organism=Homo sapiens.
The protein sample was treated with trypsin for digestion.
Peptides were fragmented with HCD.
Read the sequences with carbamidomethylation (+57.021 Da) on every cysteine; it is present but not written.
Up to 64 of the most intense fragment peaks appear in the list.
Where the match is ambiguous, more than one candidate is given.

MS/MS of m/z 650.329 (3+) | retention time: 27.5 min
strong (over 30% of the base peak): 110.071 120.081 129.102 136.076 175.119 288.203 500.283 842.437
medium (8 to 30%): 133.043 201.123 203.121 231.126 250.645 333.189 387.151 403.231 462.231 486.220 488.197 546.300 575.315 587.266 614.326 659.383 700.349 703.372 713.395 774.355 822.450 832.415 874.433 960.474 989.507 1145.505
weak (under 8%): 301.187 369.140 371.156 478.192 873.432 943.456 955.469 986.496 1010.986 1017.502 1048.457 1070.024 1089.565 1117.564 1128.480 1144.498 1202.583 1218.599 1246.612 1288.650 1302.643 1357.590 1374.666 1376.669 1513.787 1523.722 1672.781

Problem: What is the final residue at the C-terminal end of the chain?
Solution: It is arginine (R).

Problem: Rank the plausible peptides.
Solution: IVRSEQEFQEQLESAR (99%)

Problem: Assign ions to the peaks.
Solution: 175.119 is y1, 333.189 is y3, 462.231 is y4, 575.315 is y5, 703.372 is y6, 832.415 is y7, 960.474 is y8, 713.395 is b6, 842.437 is b7, 989.507 is b8, 1117.564 is b9, 1246.612 is b10, 1374.666 is b11, 943.456 is y8-NH3, 1089.565 is a9, 369.140 is int. EQE-H2O, 387.151 is int. EQE, 120.081 is F immonium